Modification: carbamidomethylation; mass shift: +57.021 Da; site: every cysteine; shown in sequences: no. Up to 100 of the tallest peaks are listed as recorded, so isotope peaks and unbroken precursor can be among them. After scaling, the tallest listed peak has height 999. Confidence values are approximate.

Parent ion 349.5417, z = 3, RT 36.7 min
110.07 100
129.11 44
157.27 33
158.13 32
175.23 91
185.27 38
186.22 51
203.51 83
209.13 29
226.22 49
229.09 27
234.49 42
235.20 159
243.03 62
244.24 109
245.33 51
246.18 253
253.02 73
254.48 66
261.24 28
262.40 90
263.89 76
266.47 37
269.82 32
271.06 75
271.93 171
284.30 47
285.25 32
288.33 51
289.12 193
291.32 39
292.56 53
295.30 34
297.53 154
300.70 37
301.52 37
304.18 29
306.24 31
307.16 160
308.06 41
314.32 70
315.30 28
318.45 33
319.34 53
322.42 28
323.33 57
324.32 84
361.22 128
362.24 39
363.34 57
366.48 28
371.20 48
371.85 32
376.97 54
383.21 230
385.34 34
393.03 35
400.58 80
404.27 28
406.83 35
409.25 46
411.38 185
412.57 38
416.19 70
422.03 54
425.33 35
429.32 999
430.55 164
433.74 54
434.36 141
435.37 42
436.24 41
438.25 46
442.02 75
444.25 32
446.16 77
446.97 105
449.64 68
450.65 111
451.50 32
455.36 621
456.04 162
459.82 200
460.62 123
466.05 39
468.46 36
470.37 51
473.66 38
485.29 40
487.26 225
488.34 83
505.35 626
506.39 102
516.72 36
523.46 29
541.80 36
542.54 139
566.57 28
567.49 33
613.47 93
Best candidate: HPAQALGKPK
Probability correct: 99%
Modified residues: none
Calculated monoisotopic mass: 1045.6033 Da
Intensity explained: 38%
Organism: Homo sapiens
Order not fixed by the main ion series: G7-K8, P9-K10
Peak assignments:
| m/z | ion |
|---|---|
| 429.32 | y4 |
| 505.35 | b5 |
| 455.36 | y9++ |
| 411.38 | y4-H2O |
| 271.93 | y5++ |
| 235.20 | b2 |
| 434.36 | b4 |
| 542.54 | y5 |
| 244.24 | y2 |
| 506.39 | b5 13C |
| 613.47 | y6 |
| 435.37 | b4 13C |
| 412.57 | y4-H2O 13C |
| 306.24 | b3 |

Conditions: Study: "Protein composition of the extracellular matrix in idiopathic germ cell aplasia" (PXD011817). The specimen is from Homo sapiens. Experimental condition: material: testis decellularized extracellular matrix; clinical group: idiopathic non-obstructive azoospermia; extract: urea/thiourea/CHAPS/Zwittergent solubilized ECM proteins, tryptic FASP digest. Proteolysis was carried out with trypsin. Note that the instrument was LTQ Orbitrap. Fragment masses are of low resolution, good to about 0.5 m/z.